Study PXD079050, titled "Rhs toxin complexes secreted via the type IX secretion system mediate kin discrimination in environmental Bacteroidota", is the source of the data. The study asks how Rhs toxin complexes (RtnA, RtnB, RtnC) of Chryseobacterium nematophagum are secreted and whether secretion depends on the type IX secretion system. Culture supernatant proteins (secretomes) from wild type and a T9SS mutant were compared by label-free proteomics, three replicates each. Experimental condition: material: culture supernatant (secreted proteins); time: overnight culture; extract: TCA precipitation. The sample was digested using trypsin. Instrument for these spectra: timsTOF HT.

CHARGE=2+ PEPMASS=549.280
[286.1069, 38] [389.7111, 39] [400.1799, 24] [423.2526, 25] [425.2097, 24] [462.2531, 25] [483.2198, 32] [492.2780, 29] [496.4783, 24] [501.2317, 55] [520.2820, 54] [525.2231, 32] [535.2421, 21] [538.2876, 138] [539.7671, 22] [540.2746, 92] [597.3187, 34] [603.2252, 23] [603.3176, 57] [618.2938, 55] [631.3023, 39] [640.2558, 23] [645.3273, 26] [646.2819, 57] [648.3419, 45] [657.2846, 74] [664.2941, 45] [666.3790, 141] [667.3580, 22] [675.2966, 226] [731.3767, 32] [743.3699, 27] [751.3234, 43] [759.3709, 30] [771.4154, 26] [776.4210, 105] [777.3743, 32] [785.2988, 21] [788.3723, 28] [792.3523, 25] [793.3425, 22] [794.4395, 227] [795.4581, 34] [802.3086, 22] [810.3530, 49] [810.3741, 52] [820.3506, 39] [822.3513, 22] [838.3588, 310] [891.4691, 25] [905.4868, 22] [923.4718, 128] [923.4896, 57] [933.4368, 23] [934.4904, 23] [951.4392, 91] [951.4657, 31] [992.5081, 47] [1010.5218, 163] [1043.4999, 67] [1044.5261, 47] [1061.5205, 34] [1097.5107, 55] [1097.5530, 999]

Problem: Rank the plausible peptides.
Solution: SSEQKDYIK
Estimated confidence: 99%

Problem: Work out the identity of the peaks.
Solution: 286.1069 [b3-H2O], 423.2526 [y3], 462.2531 [y7++], 501.2317 [internal-EQKD], 520.2820 [y4-H2O], 538.2876 [y4], 540.2746 [precursor-H2O++], 657.2846 [b6-H2O], 666.3790 [y5], 675.2966 [b6], 776.4210 [y6-H2O], 794.4395 [y6], 820.3506 [b7-H2O], 838.3588 [b7], 905.4868 [y7-H2O], 923.4896 [y7], 933.4368 [b8-H2O], 951.4392 [b8], 992.5081 [y8-H2O], 1010.5218 [y8], 1097.5530 [precursor]

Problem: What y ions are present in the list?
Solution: y3, y4, y5, y6, y7 and y8.

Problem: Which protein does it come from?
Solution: Uncharacterized protein (D1631_16505, A0A3M7TJF5), residues 43 to 51.

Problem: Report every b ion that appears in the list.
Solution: b6, b7 and b8.

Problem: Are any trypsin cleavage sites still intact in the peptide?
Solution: 1 skipped, after K5.